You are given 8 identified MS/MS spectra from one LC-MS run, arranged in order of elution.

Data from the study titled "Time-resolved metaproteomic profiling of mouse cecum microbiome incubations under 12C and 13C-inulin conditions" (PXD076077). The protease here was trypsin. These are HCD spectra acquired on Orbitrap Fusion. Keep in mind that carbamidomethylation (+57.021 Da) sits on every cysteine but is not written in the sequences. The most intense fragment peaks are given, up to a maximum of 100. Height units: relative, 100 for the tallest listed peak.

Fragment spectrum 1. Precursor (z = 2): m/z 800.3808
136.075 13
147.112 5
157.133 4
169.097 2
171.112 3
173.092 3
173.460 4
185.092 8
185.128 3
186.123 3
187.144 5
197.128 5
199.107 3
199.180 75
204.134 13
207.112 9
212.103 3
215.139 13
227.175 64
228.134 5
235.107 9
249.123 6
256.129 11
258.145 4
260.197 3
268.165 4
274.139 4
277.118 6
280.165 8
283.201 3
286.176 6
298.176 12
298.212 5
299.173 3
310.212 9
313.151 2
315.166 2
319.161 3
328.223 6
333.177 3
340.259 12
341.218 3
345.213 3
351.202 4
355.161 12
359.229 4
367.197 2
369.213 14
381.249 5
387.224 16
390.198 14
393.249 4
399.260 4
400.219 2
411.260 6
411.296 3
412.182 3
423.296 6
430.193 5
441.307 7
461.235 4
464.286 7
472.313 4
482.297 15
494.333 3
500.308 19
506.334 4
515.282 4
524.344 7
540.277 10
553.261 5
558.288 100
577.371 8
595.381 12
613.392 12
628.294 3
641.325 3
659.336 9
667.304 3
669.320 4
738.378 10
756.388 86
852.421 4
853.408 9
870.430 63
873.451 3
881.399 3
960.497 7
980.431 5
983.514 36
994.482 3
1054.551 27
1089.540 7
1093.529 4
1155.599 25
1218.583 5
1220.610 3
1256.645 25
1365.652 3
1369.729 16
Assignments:
136.075	immonium Y
147.112	y(1)
207.112	a(2)
235.107	b(2)
260.197	y(2)
960.497	y(8)
1089.540	y(9)
1218.583	y(10)
1365.652	y(11)
Ranked matches:
#1 YAFEESDQEQLLK [0.90]
Chemical formula: C71H106N16O26 | Bond coverage: 6 of 12 | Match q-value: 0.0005 | Observed mass: 1598.747 Da | Order not shown by the fragments: Y1-A2, S6-L11

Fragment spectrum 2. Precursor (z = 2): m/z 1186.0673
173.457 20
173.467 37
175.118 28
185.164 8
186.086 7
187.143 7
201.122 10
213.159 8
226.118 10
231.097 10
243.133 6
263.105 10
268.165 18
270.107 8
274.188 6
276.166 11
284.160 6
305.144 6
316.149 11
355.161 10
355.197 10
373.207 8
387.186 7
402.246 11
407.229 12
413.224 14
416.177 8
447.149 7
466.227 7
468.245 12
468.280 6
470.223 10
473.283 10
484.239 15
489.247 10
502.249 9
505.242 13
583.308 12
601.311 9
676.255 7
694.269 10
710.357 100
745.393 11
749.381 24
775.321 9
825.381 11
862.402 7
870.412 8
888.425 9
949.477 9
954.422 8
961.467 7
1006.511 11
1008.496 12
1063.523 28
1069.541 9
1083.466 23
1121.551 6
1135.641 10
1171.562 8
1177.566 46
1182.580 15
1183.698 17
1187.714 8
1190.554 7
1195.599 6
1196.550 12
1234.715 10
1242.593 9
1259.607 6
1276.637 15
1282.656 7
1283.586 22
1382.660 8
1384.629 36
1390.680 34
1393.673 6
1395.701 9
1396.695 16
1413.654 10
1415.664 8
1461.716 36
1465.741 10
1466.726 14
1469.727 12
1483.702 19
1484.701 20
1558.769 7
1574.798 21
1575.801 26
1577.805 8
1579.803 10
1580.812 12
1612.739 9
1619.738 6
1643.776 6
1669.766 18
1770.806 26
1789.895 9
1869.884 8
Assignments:
175.118	y(1)
268.165	b(3)-H2O
276.166	y(2)
316.149	internal SEV
355.197	b(4)-H2O
373.207	b(4)
387.186	internal EVTG
413.224	y(3)
484.239	b(5)-H2O
502.249	b(5)
583.308	b(6)-H2O
601.311	b(6)
710.357	y(6)
825.381	y(7)
870.412	b(9)-H2O
888.425	b(9)
954.422	y(8)
1083.466	y(9)
1196.550	y(10)
1283.586	y(11)
1384.629	y(12)
1483.702	y(13)
1484.701	y(13) iso1
1612.739	y(14)
1669.766	y(15)
1770.806	y(16)
1869.884	y(17)
Ranked matches:
#1 ATISEVTGEVTSIEEDPAEHTR [0.99]
Chemical formula: C98H159N27O41 | Bond coverage: 16 of 21 | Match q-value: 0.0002 | Observed mass: 2370.120 Da | Order not shown by the fragments: A1-S4, P17-E19

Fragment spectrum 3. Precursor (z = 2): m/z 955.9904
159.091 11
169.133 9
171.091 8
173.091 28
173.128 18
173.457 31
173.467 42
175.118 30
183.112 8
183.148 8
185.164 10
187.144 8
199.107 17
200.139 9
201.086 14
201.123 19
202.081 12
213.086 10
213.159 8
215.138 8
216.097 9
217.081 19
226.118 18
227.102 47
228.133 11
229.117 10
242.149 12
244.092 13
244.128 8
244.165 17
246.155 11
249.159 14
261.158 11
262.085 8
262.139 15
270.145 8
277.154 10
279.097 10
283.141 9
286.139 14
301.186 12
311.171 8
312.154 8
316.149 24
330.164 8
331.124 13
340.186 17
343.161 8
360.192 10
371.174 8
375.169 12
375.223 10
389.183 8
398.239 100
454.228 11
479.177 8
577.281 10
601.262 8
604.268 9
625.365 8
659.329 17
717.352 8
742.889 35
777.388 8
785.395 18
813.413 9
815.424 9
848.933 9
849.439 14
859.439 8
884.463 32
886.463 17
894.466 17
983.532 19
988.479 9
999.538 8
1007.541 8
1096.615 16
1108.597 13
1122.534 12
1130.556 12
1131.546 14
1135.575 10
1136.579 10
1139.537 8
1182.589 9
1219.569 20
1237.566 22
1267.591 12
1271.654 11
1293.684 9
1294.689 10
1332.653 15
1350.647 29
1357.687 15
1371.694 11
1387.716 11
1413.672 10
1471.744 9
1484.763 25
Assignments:
244.165	y(2)
301.186	y(3)
312.154	b(3)
398.239	y(4)
625.365	y(7)
785.395	y(8)
848.933	y(16)^2
849.439	y(16)^2 iso1
884.463	y(9)
983.532	y(10)
1096.615	y(11)
1357.687	y(13)
Ranked matches:
#1 VDPELNM(ox)LVVCGAVPGPK [0.99]
Chemical formula: C83H139N21O26S2 | Bond coverage: 11 of 17 | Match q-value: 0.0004 | Observed mass: 1909.966 Da | Order not shown by the fragments: V1-D2, E4-L5, N6-M7, G12-V14, P17-K18

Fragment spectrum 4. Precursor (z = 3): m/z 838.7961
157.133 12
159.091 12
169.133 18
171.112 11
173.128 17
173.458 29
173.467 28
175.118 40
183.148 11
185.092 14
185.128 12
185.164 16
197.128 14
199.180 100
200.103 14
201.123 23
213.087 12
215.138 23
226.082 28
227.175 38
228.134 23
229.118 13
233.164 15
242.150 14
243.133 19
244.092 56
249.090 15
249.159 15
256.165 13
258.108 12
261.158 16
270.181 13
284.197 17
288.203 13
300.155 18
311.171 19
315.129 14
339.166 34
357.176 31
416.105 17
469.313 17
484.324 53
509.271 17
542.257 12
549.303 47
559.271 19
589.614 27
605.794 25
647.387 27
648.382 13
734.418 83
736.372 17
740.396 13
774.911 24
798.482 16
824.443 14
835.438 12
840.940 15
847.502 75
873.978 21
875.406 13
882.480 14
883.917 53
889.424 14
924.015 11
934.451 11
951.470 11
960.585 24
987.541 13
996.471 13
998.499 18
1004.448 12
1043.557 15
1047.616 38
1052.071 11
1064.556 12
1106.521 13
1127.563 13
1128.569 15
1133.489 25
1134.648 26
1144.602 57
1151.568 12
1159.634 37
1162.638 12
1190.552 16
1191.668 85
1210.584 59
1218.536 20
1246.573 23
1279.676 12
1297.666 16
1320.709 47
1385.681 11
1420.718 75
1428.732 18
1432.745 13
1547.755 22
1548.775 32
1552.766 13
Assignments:
175.118	y(1)
199.180	a(2)
227.175	b(2)
284.197	b(3)
288.203	y(2)
300.155	internal IGE
315.129	internal GEQ
605.794	y(10)^2
736.372	y(6)
774.911	y(13)^2
824.443	y(14)^2
835.438	y(7)
873.978	y(15)^2
987.541	y(17)^2
998.499	y(8)
1144.602	y(20)^2
1210.584	y(10)
1420.718	y(12)
Ranked matches:
#1 LIGEQQVVVKPLPDYVNNYGIR [0.99]
Chemical formula: C115H184N30O33 | Bond coverage: 13 of 21 | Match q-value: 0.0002 | Observed mass: 2513.366 Da | Order not shown by the fragments: E4-Q5, Q6-V7, P11-L12, P13-D14, N17-G20

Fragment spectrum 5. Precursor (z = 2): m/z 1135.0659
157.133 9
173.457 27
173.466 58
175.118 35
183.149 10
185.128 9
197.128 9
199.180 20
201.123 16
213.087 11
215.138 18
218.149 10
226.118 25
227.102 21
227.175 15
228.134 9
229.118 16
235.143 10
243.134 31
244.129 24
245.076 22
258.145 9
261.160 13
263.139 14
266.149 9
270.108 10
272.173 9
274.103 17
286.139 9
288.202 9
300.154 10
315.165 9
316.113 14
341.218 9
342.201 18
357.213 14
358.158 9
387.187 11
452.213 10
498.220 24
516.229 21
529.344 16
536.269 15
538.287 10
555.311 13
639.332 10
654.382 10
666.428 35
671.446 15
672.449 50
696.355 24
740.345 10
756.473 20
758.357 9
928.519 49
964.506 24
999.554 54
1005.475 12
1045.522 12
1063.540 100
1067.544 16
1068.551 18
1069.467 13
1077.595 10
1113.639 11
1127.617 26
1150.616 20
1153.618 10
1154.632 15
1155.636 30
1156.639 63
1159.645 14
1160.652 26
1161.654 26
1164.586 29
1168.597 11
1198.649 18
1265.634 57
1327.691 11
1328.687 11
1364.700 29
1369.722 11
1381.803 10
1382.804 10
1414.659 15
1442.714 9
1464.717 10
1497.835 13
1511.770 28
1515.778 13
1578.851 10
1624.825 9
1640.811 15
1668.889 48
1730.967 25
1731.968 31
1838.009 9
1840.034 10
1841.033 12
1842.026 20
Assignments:
215.138	a(2)
243.134	b(2)
258.145	internal VGT
274.103	internal TGD
286.139	internal GDL
300.154	internal TTP
357.213	y(3)-H2O
358.158	internal DLE
387.187	internal TGDL
498.220	b(5)-H2O
516.229	b(5)
538.287	y(4)
639.332	y(5)
696.355	y(6)
740.345	b(7)-H2O
758.357	b(7)
1045.522	y(10)-H2O
1063.540	y(10)
1164.586	y(11)
1265.634	y(12)
1364.700	y(13)
1511.770	y(14)
1640.811	y(15)
Ranked matches:
#1 LETGDLEFVTTPGNVGTYEVK [0.98]
Chemical formula: C101H157N23O36 | Bond coverage: 11 of 20 | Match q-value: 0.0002 | Observed mass: 2268.117 Da | Order not shown by the fragments: L1-E2, T3-D5, P12-V15, Y18-K21

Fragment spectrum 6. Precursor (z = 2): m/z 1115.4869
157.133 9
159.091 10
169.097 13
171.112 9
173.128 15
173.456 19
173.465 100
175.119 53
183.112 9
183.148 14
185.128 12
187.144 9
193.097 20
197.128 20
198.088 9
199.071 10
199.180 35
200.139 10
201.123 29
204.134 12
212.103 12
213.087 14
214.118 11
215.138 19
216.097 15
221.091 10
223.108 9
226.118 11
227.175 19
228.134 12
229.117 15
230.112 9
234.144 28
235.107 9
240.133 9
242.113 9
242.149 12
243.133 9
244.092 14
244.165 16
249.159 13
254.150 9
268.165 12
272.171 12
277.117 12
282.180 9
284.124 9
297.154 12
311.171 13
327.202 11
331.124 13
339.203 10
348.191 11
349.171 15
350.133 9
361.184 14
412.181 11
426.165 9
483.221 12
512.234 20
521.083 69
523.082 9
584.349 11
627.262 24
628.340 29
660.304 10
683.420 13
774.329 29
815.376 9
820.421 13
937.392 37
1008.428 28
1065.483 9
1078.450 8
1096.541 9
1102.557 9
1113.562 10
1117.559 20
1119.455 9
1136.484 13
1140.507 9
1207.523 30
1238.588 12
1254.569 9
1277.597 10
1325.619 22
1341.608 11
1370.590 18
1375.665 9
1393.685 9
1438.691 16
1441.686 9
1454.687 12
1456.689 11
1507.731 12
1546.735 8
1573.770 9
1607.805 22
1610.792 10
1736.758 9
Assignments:
199.180	a(2)
227.175	b(2)
234.144	y(2)
349.171	y(3)
512.234	y(4)
627.262	y(5)
774.329	y(6)
937.392	y(7)
1008.428	y(8)
1119.455	y(9)-NH3
1136.484	y(9)
1207.523	y(10)
1370.590	y(11)
Ranked matches:
#1 IIGDNTDMYAQAYFDYDSK [0.99]
Chemical formula: C99H140N22O35S | Bond coverage: 11 of 18 | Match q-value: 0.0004 | Observed mass: 2228.959 Da | Order not shown by the fragments: G3-M8, S18-K19

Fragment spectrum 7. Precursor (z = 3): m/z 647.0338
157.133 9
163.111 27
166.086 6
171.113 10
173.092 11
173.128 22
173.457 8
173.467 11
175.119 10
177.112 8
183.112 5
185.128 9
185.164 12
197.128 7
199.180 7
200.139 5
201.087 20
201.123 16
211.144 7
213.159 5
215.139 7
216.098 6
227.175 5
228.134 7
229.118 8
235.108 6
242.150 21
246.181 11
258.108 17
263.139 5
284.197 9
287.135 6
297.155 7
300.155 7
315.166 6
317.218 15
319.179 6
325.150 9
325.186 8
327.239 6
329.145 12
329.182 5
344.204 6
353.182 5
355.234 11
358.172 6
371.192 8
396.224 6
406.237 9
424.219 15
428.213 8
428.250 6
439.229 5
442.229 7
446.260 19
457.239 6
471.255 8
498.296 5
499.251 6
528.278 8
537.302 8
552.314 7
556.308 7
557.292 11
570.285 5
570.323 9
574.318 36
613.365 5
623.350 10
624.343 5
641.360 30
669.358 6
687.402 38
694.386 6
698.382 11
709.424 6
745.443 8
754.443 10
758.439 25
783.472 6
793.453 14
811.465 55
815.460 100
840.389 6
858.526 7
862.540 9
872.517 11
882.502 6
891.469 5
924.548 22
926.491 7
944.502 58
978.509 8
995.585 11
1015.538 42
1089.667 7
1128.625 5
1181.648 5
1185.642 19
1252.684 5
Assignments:
197.128	b(2)-H2O
215.139	b(2)
228.134	internal GLG
242.150	internal VAA
284.197	internal LGL
300.155	internal ALD
355.234	internal LGLA
557.292	y(5)-H2O
613.365	a(7)
623.350	b(7)-H2O
641.360	b(7)
754.443	b(8)
783.472	a(9)
793.453	b(9)-H2O
811.465	b(9)
924.548	b(10)
926.491	y(9)-H2O
944.502	y(9)
995.585	b(11)
1015.538	y(10)
1128.625	y(11)
1185.642	y(12)
Ranked matches:
#1 ITVAAQGLGLAQGALDEALK [0.85]
Chemical formula: C85H147N23O28 | Bond coverage: 6 of 19 | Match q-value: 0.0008 | Observed mass: 1938.080 Da | Order not shown by the fragments: I1-T2, V3-G7, Q12-K20

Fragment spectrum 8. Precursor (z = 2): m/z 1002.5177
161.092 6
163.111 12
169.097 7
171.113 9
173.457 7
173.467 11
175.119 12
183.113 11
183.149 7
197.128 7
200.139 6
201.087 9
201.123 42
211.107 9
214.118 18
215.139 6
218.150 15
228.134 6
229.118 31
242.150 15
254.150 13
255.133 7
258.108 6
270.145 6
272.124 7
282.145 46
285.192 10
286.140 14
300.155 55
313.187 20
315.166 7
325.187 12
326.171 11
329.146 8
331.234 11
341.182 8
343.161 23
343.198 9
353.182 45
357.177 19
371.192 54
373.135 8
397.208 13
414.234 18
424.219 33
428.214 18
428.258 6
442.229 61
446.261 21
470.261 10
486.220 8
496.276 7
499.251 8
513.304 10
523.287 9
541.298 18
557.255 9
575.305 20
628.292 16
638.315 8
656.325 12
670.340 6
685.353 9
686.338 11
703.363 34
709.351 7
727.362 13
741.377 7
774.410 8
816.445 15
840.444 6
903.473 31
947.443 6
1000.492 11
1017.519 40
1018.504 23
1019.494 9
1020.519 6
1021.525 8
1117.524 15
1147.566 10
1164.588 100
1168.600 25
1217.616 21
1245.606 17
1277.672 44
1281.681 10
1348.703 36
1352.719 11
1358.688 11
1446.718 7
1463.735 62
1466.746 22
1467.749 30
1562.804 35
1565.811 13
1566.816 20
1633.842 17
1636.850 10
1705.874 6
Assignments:
171.113	internal VA
200.139	y(2)-H2O
201.123	a(2)
211.107	b(2)-H2O
214.118	internal AAA
218.150	y(2)
229.118	b(2)
242.150	internal IQ
258.108	internal QE
282.145	b(3)-H2O
286.140	internal AVD
300.155	b(3)
313.187	internal VAAA
315.166	internal NSI
331.234	y(3)
343.198	a(4)
353.182	b(4)-H2O
357.177	internal AAVD
371.192	b(4)
373.135	internal QED
414.234	a(5)
424.219	b(5)-H2O
442.229	b(5)
446.261	y(4)
486.220	internal IQED
513.304	a(6)
523.287	b(6)-H2O
541.298	b(6)
575.305	y(5)
638.315	b(7)-H2O
656.325	b(7)
685.353	y(6)-H2O
686.338	y(6)-NH3
703.363	y(6)
709.351	b(8)-H2O
727.362	b(8)
816.445	y(7)
840.444	b(9)
903.473	y(8)
1000.492	y(9)-NH3
1017.519	y(9)
1147.566	y(10)-NH3
1164.588	y(10)
1277.672	y(11)
1348.703	y(12)
1446.718	y(13)-NH3
1463.735	y(13)
1562.804	y(14)
1633.842	y(15)
Ranked matches:
#1 EVAAAVDAIFNSIQEDLAK [0.99]
Chemical formula: C88H142N22O31 | Bond coverage: 16 of 18 | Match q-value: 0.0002 | Observed mass: 2003.021 Da | Order not shown by the fragments: E1-V2, A18-K19